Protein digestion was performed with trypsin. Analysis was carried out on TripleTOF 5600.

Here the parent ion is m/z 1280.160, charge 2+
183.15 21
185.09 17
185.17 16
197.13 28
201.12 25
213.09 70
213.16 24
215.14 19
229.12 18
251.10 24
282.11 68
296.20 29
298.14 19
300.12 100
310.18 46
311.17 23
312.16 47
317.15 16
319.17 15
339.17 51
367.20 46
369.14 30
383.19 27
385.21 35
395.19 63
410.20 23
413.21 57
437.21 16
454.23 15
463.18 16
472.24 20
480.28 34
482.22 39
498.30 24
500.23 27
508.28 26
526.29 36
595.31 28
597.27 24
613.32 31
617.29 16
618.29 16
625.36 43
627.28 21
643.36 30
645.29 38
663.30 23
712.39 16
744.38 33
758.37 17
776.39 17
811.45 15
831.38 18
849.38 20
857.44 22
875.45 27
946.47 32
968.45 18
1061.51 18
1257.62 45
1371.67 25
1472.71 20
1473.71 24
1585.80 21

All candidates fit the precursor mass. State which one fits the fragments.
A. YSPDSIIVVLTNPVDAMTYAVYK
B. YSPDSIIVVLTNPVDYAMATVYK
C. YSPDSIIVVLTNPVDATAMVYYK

The answer is A. Totals of matched b and y ions: 15 for A, 12 for B and 12 for C.

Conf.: 0.99
Peak labels: 251.10 b2+; 282.11 internal-SPD-H2O; 300.12 internal-SPD; 310.18 y2+; 311.17 internal-NPV; 312.16 internal-PVD; 383.19 internal-PVDA; 413.21 internal-PDSI; 463.18 b4+; 480.28 y4+; 625.36 internal-PDSIIV; 643.36 y5+; 645.29 b6-H2O+; 663.30 b6+; 744.38 y6+; 758.37 b7-H2O+; 776.39 b7+; 857.44 b8-H2O+; 875.45 b8+; 946.47 y8+; 1061.51 y9+; 1257.62 y11+; 1371.67 y12+; 1472.71 y13+; 1473.71 y13+ M+1; 1585.80 y14+